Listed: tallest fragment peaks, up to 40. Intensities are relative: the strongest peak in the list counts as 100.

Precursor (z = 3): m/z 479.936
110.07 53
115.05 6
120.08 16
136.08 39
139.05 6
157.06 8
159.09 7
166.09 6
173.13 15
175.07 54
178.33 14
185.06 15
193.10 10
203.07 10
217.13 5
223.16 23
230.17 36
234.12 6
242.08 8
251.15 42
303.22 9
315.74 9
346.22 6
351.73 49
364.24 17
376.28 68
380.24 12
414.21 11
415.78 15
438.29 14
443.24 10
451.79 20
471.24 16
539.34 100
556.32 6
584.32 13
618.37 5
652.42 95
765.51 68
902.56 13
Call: DSGYLHLLYK[TMT6plex], probability 99%
Mods: a TMT 6/10/11-plex tag on K10 | Chemical formula: C65[13C]4H105N14[15N]O18 | Theoretical neutral mass: 1436.7867 Da | Backbone bonds with an ion: 6 of 9 | Protein: Nuclear pore complex protein Nup214 (NUP214, P35658) | Location: 791-800 | Organism: Homo sapiens | Precursor neutral mass: 1436.786 Da
Peak labels: 110.07 [imm(H)], 136.08 [imm(Y)], 175.07 [a_2], 185.06 [b_2-H2O], 203.07 [b_2], 223.16 [internal LH-CO], 230.17 [tag ion], 242.08 [b_3-H2O], 251.15 [internal LH], 364.24 [internal LHL], 376.28 [y_1], 414.21 [internal YLH], 451.79 [y_5^2], 471.24 [internal GYLH], 539.34 [y_2], 618.37 [y_8^2], 652.42 [y_3], 765.51 [y_4], 902.56 [y_5]

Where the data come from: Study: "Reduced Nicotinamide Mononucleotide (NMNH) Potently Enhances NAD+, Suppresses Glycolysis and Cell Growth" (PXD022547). The sample material stems from Homo sapiens. Proteins extracted in 8 M urea, reduced, alkylated, trypsin digested 14 h, TMT sixplex labelled, pooled, desalted, HPLC fractionated; nano-LC-MS/MS on Orbitrap Fusion Lumos in data-dependent acquisition. Sample conditions: material: cultured cells. Digestion protease: trypsin. Mass spectrometer: Orbitrap Fusion Lumos. Fragmentation method: HCD.